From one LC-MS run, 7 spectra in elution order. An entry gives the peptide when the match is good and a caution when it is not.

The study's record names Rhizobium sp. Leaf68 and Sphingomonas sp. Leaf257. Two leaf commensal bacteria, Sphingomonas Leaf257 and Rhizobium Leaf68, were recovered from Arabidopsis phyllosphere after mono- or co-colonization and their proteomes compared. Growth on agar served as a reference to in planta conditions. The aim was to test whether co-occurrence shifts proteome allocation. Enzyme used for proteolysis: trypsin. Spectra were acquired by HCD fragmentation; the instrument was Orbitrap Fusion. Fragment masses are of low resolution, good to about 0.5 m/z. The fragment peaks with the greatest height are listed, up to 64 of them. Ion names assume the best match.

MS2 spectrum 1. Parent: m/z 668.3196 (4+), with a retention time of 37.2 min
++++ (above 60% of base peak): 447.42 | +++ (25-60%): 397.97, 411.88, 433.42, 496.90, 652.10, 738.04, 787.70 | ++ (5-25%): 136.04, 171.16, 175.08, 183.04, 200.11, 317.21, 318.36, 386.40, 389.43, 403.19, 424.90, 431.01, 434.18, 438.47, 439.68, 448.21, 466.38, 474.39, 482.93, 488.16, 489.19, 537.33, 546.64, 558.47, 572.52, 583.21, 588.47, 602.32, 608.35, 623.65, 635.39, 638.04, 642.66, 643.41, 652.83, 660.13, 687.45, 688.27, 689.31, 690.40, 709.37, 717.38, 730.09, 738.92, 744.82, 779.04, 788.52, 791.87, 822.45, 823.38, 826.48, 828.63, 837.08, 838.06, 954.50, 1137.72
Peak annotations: no ion series assigned
Plausible peptides: not identified

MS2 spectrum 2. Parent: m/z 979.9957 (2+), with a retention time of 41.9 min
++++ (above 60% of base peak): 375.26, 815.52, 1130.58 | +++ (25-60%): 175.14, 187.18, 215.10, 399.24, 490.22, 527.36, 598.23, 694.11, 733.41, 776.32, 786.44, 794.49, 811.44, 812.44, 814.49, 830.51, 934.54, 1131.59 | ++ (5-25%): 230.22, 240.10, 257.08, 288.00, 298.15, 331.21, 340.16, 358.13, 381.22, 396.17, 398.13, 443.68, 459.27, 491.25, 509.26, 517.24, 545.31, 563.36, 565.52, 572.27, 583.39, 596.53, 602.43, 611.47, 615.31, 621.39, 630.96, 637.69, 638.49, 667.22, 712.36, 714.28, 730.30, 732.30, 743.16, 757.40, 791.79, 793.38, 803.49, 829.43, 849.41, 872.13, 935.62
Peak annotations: no ion series assigned
Plausible peptides: no peptide assigned

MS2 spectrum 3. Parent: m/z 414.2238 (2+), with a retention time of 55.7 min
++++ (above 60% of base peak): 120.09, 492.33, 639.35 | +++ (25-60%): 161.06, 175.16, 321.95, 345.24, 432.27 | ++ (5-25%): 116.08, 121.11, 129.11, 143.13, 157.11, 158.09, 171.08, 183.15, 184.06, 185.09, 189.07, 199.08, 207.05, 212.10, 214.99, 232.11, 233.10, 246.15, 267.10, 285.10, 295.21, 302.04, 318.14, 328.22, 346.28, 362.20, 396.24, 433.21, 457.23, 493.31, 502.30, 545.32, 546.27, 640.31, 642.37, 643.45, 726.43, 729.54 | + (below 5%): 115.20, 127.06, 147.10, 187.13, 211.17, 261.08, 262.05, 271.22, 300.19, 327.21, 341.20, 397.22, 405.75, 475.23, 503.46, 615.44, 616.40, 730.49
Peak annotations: 175.16 (y1); 232.11 (y2); 345.24 (y3); 492.33 (y4); 639.35 (y5); 726.43 (y6); 189.07 (b2); 157.11 (y1-H2O); 327.21 (y3-H2O); 328.22 (y3-NH3); 475.23 (y4-NH3); 171.08 (b2-H2O); 318.14 (b3-H2O); 161.06 (a2); 120.09 (immonium F); 493.31 (y4 M+1); 640.31 (y5 M+1)
Plausible peptides:
#1 TSFFIGR 98%
Elemental formula: C39H58N10O10
Backbone bonds with an ion: 6 of 6

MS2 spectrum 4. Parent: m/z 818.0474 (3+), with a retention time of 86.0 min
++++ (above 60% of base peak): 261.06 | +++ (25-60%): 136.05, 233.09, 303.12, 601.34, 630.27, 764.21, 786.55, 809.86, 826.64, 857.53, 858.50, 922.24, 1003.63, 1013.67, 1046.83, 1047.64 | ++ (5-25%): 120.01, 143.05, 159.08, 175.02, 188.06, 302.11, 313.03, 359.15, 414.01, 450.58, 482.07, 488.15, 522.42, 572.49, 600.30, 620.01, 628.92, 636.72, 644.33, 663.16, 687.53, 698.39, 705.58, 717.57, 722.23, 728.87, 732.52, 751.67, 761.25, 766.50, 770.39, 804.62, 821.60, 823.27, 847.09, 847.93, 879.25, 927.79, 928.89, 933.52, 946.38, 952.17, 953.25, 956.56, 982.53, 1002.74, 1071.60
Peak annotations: no ion series assigned
Plausible peptides: unassigned

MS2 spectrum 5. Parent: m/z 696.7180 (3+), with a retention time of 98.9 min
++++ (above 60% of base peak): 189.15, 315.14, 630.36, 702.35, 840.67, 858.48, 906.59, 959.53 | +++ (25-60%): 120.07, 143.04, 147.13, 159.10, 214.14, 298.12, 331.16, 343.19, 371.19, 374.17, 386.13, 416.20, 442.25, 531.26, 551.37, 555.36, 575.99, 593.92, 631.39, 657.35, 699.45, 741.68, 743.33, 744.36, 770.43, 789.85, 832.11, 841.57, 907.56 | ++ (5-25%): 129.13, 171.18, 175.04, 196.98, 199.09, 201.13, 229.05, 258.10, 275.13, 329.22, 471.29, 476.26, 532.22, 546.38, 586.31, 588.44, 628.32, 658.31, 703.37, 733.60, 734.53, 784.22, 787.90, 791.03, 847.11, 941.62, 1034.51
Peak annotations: no ion series assigned
Plausible peptides: unknown

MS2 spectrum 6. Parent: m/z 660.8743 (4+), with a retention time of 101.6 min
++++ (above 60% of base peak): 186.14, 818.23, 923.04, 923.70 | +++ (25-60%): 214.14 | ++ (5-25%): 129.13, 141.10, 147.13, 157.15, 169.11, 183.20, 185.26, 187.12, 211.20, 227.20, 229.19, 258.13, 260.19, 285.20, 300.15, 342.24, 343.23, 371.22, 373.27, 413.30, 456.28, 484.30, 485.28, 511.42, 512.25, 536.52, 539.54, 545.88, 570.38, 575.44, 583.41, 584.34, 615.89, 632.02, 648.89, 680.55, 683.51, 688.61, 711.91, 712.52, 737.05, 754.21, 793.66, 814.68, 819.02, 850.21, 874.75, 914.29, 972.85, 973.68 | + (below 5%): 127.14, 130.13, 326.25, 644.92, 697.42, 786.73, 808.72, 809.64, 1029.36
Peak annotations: 147.13 (y1); 260.19 (y2); 373.27 (y3); 536.52 (y10^2); 711.91 (y13^2); 818.23 (y15^2); 545.88 (y15^3); 874.75 (y16^2); 583.41 (y16^3); 923.04 (y17^2); 615.89 (y17^3); 972.85 (y18^2); 648.89 (y18^3); 1029.36 (y19^2); 214.14 (b2); 285.20 (b3); 697.42 (b7); 129.13 (y1-H2O); 186.14 (a2)
Plausible peptides:
#1 NVAADLLVPLPDHVDDRTAAAILLK 99%
Elemental formula: C118H198N32O36
Backbone bonds with an ion: 12 of 24

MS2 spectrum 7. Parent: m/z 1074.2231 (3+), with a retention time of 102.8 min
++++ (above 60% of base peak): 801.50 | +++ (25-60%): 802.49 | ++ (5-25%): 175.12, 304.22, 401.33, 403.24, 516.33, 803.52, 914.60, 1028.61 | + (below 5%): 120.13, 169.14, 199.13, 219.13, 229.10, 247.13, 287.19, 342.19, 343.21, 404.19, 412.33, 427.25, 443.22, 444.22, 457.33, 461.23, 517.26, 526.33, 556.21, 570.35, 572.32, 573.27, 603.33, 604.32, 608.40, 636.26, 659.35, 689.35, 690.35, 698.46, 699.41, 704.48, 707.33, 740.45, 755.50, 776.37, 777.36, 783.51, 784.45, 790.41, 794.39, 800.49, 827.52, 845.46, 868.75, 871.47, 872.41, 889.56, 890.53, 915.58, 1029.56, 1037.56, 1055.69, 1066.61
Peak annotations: no ion series assigned
Plausible peptides: none found